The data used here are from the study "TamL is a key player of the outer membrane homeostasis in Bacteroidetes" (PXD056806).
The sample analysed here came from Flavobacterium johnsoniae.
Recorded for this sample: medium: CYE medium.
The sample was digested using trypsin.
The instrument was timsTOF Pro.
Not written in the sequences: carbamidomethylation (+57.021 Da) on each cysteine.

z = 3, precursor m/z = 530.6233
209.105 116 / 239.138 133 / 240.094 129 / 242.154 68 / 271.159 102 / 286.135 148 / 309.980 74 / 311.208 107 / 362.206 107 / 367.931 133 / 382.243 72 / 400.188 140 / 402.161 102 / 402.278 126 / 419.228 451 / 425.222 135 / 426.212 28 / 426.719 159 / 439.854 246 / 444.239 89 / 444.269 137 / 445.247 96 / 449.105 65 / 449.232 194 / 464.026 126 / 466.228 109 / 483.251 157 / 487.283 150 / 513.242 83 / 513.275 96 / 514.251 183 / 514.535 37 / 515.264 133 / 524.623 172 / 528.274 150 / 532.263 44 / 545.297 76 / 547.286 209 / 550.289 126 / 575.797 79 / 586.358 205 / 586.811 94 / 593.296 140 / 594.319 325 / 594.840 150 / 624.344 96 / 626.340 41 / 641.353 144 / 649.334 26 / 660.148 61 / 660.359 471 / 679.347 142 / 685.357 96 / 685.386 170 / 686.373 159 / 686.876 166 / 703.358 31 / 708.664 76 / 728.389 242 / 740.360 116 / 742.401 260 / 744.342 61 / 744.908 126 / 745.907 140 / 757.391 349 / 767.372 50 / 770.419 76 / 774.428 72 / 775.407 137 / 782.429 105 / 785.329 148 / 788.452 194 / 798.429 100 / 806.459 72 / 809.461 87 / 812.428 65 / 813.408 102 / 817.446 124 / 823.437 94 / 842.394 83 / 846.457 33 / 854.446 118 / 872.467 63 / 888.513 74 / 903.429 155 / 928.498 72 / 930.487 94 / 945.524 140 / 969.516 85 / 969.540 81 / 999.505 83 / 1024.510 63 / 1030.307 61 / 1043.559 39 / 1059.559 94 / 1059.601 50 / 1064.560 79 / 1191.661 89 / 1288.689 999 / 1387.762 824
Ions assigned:
- y3, 362.21
- y4, 419.23
- y5, 547.29
- y6, 660.36
- y10, 1059.56
- y11²⁺, 594.32
- y12, 1288.69
- y13, 1387.76
- y14²⁺, 744.91
- b7, 703.36
- b9, 930.49
- b10, 1043.56
- y7-NH3, 757.39
- y13-H2O²⁺, 685.39
- b7-H2O, 685.36
- b8-H2O, 798.43
- prec-H2O³⁺, 524.62
Rank 1: TTVTKDGLNLQGTNK [0.99]
PTMs: none
Theoretical neutral mass: 1588.8420 Da
Mass error: +3.8 ppm
Intensity explained: 34%
Protein: YceI-like domain-containing protein (SAMN05444388_101123, A0A1M5FVS6)
Location: 141-155
Species: Flavobacterium johnsoniae
Precursor neutral mass: 1588.848 Da
Order not fixed by the main ion series: D6-G7, L8-N9, T13-K15